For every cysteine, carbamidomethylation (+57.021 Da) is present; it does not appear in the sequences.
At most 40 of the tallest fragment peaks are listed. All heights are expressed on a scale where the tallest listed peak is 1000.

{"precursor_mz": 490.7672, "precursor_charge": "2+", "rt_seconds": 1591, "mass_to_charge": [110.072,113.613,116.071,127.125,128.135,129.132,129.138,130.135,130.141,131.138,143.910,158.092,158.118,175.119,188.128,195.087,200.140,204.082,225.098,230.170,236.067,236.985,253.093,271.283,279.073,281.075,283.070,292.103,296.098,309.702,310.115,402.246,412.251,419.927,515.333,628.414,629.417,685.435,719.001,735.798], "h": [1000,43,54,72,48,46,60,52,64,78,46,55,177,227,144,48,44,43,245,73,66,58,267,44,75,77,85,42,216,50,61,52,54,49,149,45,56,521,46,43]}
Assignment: [Carbamyl]-DHGLINLR [0.99]
Modified residues: carbamylation on the N-terminus; Theoretical neutral mass: 979.5199 Da; Precursor error: -0.1 ppm; Protein: Transcriptional adapter 2-alpha (TADA2A, O75478); Residues: 227-234; Organism: Homo sapiens; Observed mass: 979.520 Da
Assigned peaks: 110.072 imm(H); 685.435 y6; 175.119 y1; 296.098 b2; 515.333 y4; 158.092 y1-NH3; 402.246 y3; 195.087 HG internal; 628.414 y5

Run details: Organism of origin: Homo sapiens. Sample conditions: strain: U1810; material: lung cancer cell line cells; time: 32 h after transfection; method: TMT-10plex, HiRIEF, Q Exactive. enzyme=trypsin. The data were collected using HCD fragmentation.